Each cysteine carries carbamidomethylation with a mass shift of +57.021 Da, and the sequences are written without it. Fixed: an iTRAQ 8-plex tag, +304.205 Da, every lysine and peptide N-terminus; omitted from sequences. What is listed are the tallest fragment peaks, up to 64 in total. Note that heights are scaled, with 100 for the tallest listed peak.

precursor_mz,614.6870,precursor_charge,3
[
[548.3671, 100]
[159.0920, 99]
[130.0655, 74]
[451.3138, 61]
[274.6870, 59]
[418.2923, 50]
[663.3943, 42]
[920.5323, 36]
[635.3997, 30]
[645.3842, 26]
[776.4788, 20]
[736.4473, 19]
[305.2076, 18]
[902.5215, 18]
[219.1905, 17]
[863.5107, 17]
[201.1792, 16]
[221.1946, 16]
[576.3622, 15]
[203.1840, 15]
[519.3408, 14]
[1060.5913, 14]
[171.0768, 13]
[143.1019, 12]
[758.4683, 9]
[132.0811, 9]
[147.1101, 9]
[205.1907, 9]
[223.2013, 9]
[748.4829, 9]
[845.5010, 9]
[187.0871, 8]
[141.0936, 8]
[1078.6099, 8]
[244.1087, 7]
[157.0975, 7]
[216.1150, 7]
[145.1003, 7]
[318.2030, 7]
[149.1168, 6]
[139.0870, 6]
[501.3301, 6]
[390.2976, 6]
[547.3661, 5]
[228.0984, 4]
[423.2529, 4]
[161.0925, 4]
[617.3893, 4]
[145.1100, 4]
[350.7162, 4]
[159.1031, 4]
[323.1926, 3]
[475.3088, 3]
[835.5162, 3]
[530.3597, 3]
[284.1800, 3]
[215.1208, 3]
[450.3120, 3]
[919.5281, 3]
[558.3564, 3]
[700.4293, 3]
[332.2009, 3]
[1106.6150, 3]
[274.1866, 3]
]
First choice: LTGSLSGWTSPK, secure
Monoisotopic mass: 1841.0508 Da; Explained intensity: 67%; Observed mass: 1841.039 Da; Order not fixed by the main ion series: none
Assignments: imm W at 159.0920, int(GW) at 244.1087, y2(2+) at 274.6870, y3(2+) at 318.2030, a1 at 390.2976, b1 at 418.2923, y1 at 451.3138, b2-H2O at 501.3301, b2 at 519.3408, y2-H2O at 530.3597, y2 at 548.3671, b3-H2O at 558.3564, b3 at 576.3622, y3-H2O at 617.3893, y3 at 635.3997, b4-H2O at 645.3842, b4 at 663.3943, y4 at 736.4473, a5 at 748.4829, b5-H2O at 758.4683, b5 at 776.4788, a6 at 835.5162, b6-H2O at 845.5010, b6 at 863.5107, b7-H2O at 902.5215, b7 at 920.5323, a8 at 1078.6099, b8 at 1106.6150

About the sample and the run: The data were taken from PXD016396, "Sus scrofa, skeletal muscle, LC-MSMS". In terms of species, the sample is from Sus scrofa domesticus. Sample details: run type: fraction series; strain: Duroc x Landrace x Large White crossbred; material: longissimus dorsi skeletal muscle; multiplexed diets: control (1.31% lysine), lysine deficiency (0.83% lysine), lysine rescue, pooled reference; fraction: 10. Protease used: trypsin. The spectra come from Orbitrap Fusion, and fragmentation was by HCD.